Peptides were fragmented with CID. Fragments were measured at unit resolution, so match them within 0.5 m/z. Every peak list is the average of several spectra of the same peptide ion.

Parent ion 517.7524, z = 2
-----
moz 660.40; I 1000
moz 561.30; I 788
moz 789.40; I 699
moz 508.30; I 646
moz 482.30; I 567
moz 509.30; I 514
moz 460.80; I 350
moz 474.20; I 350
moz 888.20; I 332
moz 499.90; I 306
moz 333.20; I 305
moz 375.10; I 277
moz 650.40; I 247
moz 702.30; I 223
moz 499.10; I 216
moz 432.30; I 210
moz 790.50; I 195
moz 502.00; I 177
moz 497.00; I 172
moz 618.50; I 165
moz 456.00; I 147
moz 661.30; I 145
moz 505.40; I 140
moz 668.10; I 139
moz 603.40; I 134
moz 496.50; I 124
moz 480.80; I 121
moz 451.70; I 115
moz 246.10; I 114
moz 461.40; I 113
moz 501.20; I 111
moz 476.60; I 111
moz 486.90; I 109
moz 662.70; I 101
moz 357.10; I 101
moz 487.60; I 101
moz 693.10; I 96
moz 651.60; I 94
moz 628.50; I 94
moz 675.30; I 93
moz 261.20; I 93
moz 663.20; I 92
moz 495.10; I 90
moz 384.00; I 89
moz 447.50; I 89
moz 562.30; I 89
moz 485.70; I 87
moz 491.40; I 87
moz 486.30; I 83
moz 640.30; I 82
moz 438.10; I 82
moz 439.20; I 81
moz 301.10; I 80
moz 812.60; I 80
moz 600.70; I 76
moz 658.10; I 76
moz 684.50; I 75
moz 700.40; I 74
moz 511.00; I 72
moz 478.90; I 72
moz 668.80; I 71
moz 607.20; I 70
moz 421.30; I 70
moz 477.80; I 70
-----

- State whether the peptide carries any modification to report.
  None.

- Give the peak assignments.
  333.20 y2 | 432.30 y3 | 561.30 y4 | 660.40 y5 | 789.40 y6 | 460.80 y7++ | 246.10 b3 | 375.10 b4 | 474.20 b5 | 702.30 b7 | 357.10 b4-H2O | 562.30 y4 iso1 | 661.30 y5 iso1 | 790.50 y6 iso1

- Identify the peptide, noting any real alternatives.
  GGMEVEVWK
Probability correct: 99%

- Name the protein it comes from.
  Probable acyl-CoA desaturase (SPCC1281.06c, O94523), residues 434 to 442.

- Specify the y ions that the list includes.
  y2, y3, y4, y5, y6 and y7.